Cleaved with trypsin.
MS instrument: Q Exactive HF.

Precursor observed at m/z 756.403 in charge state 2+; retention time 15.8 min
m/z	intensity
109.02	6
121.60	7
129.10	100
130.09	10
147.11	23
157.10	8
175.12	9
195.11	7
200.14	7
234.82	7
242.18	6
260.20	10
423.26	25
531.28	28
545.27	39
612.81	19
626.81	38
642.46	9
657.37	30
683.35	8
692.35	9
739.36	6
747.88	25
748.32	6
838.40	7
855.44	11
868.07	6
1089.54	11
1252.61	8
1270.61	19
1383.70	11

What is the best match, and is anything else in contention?
KLEQQNNPHYLK
Match confidence: 0.99

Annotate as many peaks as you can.
129.10 = y1-H2O | 130.09 = y1-NH3 | 147.11 = y1 | 242.18 = b2 | 260.20 = y2 | 423.26 = y3 | 545.27 = b9++ | 626.81 = b10++ | 657.37 = y5 | 683.35 = b11++ | 692.35 = y11++ | 747.88 = parent-NH3++ | 838.40 = b7-NH3 | 855.44 = b7 | 1089.54 = b9 | 1252.61 = b10 | 1270.61 = y10 | 1383.70 = y11